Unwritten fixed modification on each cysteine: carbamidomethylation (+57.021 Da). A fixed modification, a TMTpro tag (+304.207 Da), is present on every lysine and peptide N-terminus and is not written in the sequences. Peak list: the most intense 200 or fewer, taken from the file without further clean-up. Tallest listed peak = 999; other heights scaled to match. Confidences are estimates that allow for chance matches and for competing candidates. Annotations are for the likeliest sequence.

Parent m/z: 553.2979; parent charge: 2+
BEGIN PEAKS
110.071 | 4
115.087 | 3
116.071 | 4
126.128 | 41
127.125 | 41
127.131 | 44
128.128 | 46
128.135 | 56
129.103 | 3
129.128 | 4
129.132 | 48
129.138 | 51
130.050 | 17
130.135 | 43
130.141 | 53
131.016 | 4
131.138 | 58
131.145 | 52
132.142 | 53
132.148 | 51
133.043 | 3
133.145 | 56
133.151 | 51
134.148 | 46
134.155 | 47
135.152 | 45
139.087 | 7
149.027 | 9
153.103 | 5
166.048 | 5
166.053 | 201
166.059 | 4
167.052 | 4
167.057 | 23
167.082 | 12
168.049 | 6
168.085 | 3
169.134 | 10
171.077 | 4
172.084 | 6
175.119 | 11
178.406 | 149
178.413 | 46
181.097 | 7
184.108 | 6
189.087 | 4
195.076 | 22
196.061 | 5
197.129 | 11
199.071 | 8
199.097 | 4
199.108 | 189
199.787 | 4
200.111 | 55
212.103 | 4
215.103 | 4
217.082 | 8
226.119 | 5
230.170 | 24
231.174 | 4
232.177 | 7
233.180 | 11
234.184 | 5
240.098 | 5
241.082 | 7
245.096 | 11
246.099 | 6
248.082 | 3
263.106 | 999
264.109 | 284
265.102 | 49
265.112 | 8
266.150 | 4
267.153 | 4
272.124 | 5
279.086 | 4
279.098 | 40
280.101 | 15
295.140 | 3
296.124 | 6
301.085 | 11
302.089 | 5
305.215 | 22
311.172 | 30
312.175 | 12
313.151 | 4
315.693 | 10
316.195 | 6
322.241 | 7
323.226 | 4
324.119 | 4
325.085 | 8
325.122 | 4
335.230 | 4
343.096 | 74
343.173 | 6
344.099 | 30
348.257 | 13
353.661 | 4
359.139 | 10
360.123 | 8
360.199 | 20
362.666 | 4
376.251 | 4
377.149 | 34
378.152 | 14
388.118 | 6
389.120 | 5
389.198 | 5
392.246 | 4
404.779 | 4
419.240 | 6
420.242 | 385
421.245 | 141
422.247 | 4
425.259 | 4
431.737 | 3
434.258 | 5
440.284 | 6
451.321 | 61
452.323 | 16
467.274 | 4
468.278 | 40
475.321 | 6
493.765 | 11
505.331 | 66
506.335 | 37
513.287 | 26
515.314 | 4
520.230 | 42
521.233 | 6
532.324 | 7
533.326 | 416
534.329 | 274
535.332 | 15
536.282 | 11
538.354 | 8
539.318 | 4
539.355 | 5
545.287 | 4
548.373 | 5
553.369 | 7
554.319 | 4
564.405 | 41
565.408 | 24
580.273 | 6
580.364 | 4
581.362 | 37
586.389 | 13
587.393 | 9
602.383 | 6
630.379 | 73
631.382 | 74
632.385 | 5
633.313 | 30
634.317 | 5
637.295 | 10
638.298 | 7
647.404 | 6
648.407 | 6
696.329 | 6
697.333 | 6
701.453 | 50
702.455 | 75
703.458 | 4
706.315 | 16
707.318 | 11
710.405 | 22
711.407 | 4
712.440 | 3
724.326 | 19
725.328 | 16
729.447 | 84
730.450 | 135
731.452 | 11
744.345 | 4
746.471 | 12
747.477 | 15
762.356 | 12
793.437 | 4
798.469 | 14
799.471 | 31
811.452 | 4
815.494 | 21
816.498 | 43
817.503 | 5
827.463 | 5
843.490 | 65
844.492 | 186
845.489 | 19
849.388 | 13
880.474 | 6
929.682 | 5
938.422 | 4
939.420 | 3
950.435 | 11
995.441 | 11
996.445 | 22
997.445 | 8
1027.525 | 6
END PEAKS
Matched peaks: 166.053 = y1 +M(ox); 263.106 = y2 +P; 377.149 = y3 +N; 420.242 = b1 +D; 533.326 = b2 +I; 630.379 = b3 +P; 729.447 = b4 +V; 843.490 = b5 +N; 199.108 = y2-CH4SO; 245.096 = y2-H2O; 313.151 = y3-CH4SO; 359.139 = y3-H2O; 360.123 = y3-NH3; 515.314 = b2-H2O; 392.246 = a1; 505.331 = a2; 602.383 = a3; 701.453 = a4; 815.494 = a5; 169.134 = PV-CO internal; 184.108 = NP-CO internal; 197.129 = PV internal; 212.103 = NP internal; 311.172 = PVN internal; 305.215 = whole tag; 126.128 = reporter ion; 127.125 = reporter ion; 127.131 = reporter ion; 128.128 = reporter ion; 128.135 = reporter ion; 129.128 = reporter ion; 129.132 = reporter ion; 129.138 = reporter ion; 130.135 = reporter ion; 130.141 = reporter ion; 131.138 = reporter ion; 131.145 = reporter ion; 132.142 = reporter ion; 132.148 = reporter ion; 133.145 = reporter ion; 133.151 = reporter ion; 134.148 = reporter ion; 134.155 = reporter ion; 135.152 = reporter ion; 167.057 = y1 M+1; 200.111 = y2-CH4SO M+1; 264.109 = y2 M+1; 265.112 = y2 M+2; 312.175 = PVN internal M+1; 378.152 = y3 M+1; 421.245 = b1 M+1; 422.247 = b1 M+2; 506.335 = a2 M+1; 534.329 = b2 M+1; 535.332 = b2 M+2
Proposed peptide: DIPVNPM(ox) 0.99
PTMs: oxidation on M7; Calculated mass: 1104.5810 Da; Error: +0.2 ppm; Bonds covered: 6 of 6; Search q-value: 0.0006; Precursor neutral mass: 1104.581 Da; Peptide ends: one end was not made by the enzyme

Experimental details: The sample was sourced from Homo sapiens. Sample conditions: strain: HCT116; material: cell lysate; extract: soluble fraction after 48-58 °C heat gradient; multiplexed treatments: water control, O-acetyl-ADP-ribose, ADP-ribose, nicotinamide, NAD, AMP (1 mM each). Peptides were produced with trypsin as the protease. Acquisition details: instrument Orbitrap Fusion Lumos, fragmentation HCD.